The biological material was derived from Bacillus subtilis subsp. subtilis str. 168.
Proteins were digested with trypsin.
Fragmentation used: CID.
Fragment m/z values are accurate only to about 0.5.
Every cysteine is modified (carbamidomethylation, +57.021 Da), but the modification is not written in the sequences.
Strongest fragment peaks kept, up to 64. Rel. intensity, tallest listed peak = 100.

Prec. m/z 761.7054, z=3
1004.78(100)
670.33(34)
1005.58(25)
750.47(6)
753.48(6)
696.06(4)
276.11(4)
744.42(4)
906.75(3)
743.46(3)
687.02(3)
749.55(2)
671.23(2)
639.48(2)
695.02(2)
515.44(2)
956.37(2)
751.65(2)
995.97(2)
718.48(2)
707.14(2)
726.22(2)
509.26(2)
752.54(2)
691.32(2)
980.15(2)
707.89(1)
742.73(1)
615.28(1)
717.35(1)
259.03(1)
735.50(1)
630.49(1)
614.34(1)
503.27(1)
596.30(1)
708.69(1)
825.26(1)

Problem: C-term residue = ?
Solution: Arginine, symbol R.

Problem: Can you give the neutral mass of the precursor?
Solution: Neutral mass: 2282.094 Da; formula: (m/z − 1.00728) × 3.

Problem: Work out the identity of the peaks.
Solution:
y15++: 906.75
y17+++ or b17+++: 670.33
y17++ or b17++: 1004.78

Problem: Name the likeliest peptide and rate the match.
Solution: FQPVYEQSGLSHDYEKVTR
Certainty: secure